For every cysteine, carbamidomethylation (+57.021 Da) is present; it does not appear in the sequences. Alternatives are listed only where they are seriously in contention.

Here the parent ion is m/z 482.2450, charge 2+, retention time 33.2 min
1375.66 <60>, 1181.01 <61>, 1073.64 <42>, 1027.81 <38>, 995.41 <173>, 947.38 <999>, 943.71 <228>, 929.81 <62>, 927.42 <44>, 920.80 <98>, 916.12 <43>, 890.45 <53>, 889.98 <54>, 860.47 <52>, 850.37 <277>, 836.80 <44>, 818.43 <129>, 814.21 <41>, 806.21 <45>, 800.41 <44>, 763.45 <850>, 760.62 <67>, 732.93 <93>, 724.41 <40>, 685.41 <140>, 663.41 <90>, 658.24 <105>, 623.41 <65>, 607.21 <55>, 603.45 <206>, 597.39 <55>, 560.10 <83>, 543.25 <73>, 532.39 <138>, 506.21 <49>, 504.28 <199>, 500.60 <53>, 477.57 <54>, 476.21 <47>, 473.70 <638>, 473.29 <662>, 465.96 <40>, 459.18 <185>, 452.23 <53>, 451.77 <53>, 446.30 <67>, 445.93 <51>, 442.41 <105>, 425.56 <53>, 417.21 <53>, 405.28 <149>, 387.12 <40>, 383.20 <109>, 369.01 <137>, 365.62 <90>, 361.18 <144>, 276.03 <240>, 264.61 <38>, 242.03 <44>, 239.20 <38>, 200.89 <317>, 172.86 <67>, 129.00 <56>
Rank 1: ISCVVEEK
Match confidence: 99%
Modifications: only the fixed ones
Monoisotopic mass: 962.4743 Da
Mass error: +1.2 ppm
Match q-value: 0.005
Neutral mass: 962.475 Da
Order not fixed by the main ion series: E7-K8
Ion assignments: 129.00 y1-H2O, 200.89 b2, 276.03 y2, 361.18 b3, 387.12 y3-H2O, 405.28 y3, 442.41 b4-H2O, 473.29 parent-H2O²⁺, 504.28 y4, 603.45 y5, 763.45 y6, 850.37 y7

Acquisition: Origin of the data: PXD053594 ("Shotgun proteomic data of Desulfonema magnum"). The sample comes from Desulfonema magnum str. Montpellier. Conditions of this sample: material: cells; medium: butyrate; extract: whole-cell lysate, in-solution tryptic digest (shotgun). Enzyme: trypsin. Instrument | Bruker Daltonics amaZon series. MS2 resolution: low (0.5 m/z tolerance).